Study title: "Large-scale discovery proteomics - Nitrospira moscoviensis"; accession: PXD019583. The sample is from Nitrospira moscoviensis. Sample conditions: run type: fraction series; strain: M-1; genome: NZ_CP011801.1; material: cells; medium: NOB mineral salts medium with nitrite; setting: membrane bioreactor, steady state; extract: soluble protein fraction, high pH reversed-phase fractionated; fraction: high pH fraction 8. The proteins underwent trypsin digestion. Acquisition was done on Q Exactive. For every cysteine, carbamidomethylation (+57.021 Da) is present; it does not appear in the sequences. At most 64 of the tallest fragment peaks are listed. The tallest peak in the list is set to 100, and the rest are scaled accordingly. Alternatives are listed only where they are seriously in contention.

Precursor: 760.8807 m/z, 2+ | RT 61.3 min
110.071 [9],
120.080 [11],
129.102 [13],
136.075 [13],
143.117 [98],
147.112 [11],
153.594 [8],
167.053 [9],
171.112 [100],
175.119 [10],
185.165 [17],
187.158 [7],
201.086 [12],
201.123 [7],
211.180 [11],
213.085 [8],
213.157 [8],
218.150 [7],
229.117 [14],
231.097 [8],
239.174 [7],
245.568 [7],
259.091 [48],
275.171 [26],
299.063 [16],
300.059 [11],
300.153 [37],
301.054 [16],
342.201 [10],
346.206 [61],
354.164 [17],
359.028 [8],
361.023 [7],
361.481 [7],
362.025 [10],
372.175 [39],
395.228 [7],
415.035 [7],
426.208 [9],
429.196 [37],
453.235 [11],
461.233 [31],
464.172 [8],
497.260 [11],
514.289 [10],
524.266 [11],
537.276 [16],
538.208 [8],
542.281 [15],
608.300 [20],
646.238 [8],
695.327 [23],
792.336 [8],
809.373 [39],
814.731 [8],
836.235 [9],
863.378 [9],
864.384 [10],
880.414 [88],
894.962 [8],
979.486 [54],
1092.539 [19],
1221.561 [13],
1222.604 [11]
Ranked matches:
#1 AVEELVANSFDAGAK (99%)
Modifications: none; Formula: C66H105N17O24; Error: -3.3 ppm; Intensity explained: 72%; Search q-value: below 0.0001; Protein match: Uncharacterized protein (NITMOv2_1725, A0A0K2GB22); Residues: 40-54
Explained peaks: 147.112: y1+, 218.150: y2+, 275.171: y3+, 346.206: y4+, 461.233: y5+, 608.300: y6+, 695.327: y7+, 809.373: y8+, 880.414: y9+, 979.486: y10+, 171.112: b2+, 300.153: b3+, 429.196: b4+, 542.281: b5+, 129.102: y1-H2O+, 201.123: y2-NH3+, 863.378: y9-NH3+, 524.266: b5-H2O+, 143.117: a2+, 514.289: a5+, 185.165: LV-CO internal, 213.157: LV internal, 229.117: VE internal, 231.097: EE-CO internal, 259.091: EE internal, 342.201: ELV internal, 354.164: EEL-H2O internal, 372.175: EEL internal, 120.080: F immonium, 864.384: y9-NH3+ isotope